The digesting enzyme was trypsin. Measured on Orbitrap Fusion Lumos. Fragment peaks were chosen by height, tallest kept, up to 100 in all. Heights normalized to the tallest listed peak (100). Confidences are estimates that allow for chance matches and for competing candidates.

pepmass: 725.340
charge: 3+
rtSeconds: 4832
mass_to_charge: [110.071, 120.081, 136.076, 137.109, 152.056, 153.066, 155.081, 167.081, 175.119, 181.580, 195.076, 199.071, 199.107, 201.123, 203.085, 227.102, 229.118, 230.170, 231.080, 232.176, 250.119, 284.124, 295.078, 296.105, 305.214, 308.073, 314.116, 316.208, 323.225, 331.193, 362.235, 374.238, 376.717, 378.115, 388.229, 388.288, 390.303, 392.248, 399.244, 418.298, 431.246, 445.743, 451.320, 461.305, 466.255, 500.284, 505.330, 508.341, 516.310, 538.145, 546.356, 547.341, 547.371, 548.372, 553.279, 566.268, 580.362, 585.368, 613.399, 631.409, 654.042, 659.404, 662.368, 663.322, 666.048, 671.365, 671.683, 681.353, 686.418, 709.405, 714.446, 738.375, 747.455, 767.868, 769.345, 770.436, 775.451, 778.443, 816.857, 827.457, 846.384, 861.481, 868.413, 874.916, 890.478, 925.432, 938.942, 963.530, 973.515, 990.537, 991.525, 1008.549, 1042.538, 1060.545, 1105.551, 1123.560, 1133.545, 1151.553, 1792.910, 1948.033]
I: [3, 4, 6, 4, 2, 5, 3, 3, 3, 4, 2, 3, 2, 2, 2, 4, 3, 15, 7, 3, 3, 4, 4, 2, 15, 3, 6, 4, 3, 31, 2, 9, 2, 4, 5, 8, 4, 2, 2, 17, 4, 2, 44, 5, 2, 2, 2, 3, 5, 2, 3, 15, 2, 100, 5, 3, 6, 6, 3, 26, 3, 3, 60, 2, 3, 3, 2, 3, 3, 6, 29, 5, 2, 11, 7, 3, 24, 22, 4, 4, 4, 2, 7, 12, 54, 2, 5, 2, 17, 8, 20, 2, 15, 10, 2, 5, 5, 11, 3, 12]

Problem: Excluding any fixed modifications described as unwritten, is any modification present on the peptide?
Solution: Yes (a TMTpro tag on the N-terminus, carbamidomethylation on C7, oxidation on M8, oxidation on M9, phosphorylation on T10 and a TMTpro tag on K12).

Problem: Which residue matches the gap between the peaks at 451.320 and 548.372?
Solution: The interval measures 97.052 and matches proline (P), residue mass 97.053.

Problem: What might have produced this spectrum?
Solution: [TMTpro]-LEDLDTC[Carbamidomethyl]M[Oxidation]M[Oxidation]T[Phospho]PK[TMTpro]
Posterior probability: 99%

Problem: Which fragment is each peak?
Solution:
- int(DL-CO), 201.123
- int(DL), 229.118
- int(M[Oxidation]M[Oxidation]), 295.078
- intact tag, 305.214
- int(C[Carbamidomethyl]M[Oxidation]), 308.073
- y3-H3PO4²⁺, 316.208
- a1, 390.303
- b1, 418.298
- y1, 451.320
- b2, 547.341
- y2, 548.372
- y3-H3PO4, 631.409
- b3, 662.368
- a4, 747.455
- b4, 775.451
- y4-H3PO4, 778.443
- b5, 890.478
- a6, 963.530
- b6-H2O, 973.515
- b6, 991.525
- a7, 1123.560
- b7-H2O, 1133.545
- b7, 1151.553

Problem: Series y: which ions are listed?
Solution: y1 and y2.

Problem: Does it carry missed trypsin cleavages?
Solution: None.

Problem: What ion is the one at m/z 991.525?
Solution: The m/z 991.525 peak is b6, meaning the first 6 residues (LEDLDT), charge 1+.

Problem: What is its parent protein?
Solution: F-actin-uncapping protein LRRC16A (Carmil1, Q6EDY6), residues 911 to 922.